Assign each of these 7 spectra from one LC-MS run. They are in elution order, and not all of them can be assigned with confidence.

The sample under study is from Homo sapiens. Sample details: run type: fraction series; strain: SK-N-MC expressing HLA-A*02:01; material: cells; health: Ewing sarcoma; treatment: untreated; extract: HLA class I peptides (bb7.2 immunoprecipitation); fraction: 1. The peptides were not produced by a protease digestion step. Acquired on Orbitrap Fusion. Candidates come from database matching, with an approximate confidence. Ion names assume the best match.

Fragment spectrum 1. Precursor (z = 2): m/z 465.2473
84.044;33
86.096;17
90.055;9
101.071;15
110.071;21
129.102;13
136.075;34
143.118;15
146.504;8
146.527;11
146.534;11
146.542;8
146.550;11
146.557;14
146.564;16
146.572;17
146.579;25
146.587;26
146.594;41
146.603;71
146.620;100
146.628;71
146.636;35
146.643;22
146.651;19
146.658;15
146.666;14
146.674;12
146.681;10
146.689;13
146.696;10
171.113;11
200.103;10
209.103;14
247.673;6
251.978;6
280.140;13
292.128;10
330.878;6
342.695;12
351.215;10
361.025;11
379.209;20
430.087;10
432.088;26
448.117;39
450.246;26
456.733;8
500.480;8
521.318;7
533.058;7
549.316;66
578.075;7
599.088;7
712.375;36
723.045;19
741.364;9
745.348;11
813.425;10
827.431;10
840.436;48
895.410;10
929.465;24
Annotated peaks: y1 +A (90.055), b2 +AV (171.113), b4 +AH (379.209), b5 +A (450.246), b6 +V (549.316), b7 +Y (712.375), b8 +Q (840.436), y2-H2O (200.103), a2 (143.118), a4 (351.215), a6 (521.318), precursor-NH3^2+ (456.733), internal-AHA (280.140), imm Q-NH3 (84.044), imm Q (101.071), imm H (110.071), imm Y (136.075)
Best match: AVAHAVYQA
Certainty: 99%

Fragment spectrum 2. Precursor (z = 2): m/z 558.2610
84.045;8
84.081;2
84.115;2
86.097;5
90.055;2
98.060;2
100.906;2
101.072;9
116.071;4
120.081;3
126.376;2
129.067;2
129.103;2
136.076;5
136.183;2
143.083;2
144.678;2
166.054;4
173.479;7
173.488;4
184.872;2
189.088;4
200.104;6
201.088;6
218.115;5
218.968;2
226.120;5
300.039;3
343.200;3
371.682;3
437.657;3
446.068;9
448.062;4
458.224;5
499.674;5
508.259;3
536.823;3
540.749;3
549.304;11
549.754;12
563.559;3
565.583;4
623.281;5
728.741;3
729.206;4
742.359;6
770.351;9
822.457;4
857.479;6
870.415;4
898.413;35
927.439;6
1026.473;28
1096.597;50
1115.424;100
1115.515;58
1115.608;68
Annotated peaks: y1 +A (90.055), y2 +Q (218.115), y7 (927.439), b2 +ST (189.088), b4 +YR (508.259), b5 +D (623.281), b6 +F (770.351), b7 +Q (898.413), b8 +Q (1026.473), y2-H2O (200.104), y2-NH3 (201.088), a6 (742.359), a7 (870.415), precursor-NH3^2+ (549.754), precursor (1115.515), imm Q-NH3 (84.045), imm Q (101.072), imm F (120.081), imm Y (136.076)
Best match: STYRDFQQA
Certainty: 95%

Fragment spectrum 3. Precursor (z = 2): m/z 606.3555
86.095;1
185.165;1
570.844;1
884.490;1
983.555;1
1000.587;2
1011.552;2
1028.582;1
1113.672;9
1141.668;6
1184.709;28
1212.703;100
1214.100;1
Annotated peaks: no assignments
Best match: unidentified

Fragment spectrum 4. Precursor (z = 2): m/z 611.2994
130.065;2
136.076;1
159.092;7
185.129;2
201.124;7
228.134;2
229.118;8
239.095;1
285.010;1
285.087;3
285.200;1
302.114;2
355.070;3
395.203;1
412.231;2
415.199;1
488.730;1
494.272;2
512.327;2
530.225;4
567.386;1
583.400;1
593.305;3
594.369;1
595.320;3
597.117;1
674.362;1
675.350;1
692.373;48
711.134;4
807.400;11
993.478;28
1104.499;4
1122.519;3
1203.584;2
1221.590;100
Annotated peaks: y4 (494.272), y5 +T (595.320), y6 +P (692.373), y7 +D (807.400), y8 +W (993.478), y9 +E (1122.519), b2 +VE (229.118), b3 +W (415.199), b4 +D (530.225), y6-H2O (674.362), y6-NH3 (675.350), y8-NH3^2+ (488.730), a2 (201.124), precursor (1221.590), internal-WD (302.114), internal-PTGR (412.231), imm Y (136.076), imm W (159.092)
Best match: VEWDPTGRYV
Certainty: 99%

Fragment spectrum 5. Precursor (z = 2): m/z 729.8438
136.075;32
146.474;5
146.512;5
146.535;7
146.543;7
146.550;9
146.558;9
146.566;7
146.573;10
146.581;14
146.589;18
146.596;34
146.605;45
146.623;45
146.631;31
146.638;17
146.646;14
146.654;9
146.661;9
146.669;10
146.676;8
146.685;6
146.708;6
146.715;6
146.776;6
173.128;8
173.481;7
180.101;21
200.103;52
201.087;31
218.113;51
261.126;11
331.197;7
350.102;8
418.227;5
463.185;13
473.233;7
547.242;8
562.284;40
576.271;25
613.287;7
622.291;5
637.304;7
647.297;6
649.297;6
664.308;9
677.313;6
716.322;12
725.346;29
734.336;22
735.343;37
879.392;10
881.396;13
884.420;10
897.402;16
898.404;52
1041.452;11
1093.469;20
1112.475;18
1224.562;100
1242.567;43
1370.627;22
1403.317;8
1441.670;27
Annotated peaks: y2 +QA (218.113), y3 +I (331.197), y4 +S (418.227), y6 +GS (562.284), y7 +Y (725.346), b2 +LM(ox) (261.126), b4 +SD (463.185), b5 +L (576.271), b7 +SA (734.336), b8 +Y (897.402), b10 +GS (1041.452), y2-H2O (200.103), y2-NH3 (201.087), b7-H2O (716.322), b8-H2O (879.392), internal-M(ox)SD (350.102), imm Y (136.075)
Best match: LM(ox)SDLSAYGSSIQA
Certainty: 99%

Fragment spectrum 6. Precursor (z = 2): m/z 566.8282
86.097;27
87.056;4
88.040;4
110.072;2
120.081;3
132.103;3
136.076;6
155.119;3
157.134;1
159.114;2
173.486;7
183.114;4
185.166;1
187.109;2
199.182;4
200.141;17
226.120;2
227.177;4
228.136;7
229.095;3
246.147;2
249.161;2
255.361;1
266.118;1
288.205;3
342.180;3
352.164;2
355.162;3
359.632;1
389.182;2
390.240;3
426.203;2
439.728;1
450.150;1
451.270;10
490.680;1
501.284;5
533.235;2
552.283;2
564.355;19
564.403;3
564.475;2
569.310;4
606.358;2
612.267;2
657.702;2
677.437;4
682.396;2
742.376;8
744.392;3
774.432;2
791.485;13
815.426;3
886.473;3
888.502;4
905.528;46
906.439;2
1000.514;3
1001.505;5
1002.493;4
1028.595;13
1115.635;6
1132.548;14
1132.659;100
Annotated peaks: no assignments
Best match: unknown

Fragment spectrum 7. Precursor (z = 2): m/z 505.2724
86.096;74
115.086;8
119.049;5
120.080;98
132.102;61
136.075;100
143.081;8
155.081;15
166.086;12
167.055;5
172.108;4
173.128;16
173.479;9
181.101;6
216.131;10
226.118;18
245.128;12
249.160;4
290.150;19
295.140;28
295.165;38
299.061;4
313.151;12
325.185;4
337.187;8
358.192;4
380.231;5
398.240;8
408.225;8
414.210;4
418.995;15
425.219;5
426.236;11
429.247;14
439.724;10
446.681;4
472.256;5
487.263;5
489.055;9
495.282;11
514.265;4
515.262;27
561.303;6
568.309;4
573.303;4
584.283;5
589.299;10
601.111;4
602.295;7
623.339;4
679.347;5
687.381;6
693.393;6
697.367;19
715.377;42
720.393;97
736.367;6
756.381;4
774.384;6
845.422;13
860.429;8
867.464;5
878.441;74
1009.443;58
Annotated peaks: y1 +L (132.102), y2 +Y (295.165), y4 +SL (495.282), y6 +GA (623.339), y7 +P (720.393), y8 +F (867.464), b2 +AA (143.081), b3 +F (290.150), b6 +PGA (515.262), b7 +S (602.295), b8 +L (715.377), b9 +Y (878.441), b7-H2O (584.283), b8-H2O (697.367), b9-H2O (860.429), a2 (115.086), a6 (487.263), a8 (687.381), internal-PG (155.081), internal-PGA (226.118), internal-FP (245.128), internal-PGAS (313.151), internal-PGASL (426.236), internal-PGASLY (589.299), imm L/I (86.096), imm F (120.080), imm Y (136.075)
Best match: AAFPGASLYL
Certainty: 99%